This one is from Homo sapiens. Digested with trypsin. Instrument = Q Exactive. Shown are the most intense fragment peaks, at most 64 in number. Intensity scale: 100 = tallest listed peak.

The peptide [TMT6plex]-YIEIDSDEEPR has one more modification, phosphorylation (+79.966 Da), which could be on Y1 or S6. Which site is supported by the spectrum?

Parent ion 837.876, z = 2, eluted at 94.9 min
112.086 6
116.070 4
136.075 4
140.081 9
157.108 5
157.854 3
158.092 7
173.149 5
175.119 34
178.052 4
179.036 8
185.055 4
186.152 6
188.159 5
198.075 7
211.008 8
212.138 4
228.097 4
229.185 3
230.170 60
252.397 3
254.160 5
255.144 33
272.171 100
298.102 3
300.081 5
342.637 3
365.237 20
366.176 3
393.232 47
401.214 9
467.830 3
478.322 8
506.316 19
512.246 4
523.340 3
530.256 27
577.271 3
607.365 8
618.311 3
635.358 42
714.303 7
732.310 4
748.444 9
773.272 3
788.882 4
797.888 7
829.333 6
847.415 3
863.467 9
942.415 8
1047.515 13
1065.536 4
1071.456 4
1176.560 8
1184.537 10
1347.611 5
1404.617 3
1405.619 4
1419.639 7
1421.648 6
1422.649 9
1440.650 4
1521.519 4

The site of modification is S6; the peptide is [TMT6plex]-YIEIDS[Phospho]DEEPR. Placement on S6 fits b1 at 393.232, b2 at 506.316 and b3 at 635.358; placement on Y1 does not.

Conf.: 0.99
Peaks accounted for:
272.171  y2
230.170  intact tag
393.232  b1
635.358  b3
175.119  y1
255.144  y2-NH3
530.256  y4
365.237  a1
506.316  b2
1047.515  b7-H3PO4
1184.537  y10-H3PO4
863.467  b5
401.214  y3
748.444  b4
607.365  a3
478.322  a2
942.415  y8-H3PO4
1176.560  b8-H3PO4
714.303  y6-H3PO4
158.092  y1-NH3
829.333  y7-H3PO4
112.086  imm. R-NH3
157.108  y1-H2O
254.160  y2-H2O
136.075  imm. Y
512.246  y4-H2O
788.882  precursor-H3PO4++
1071.456  y9-H3PO4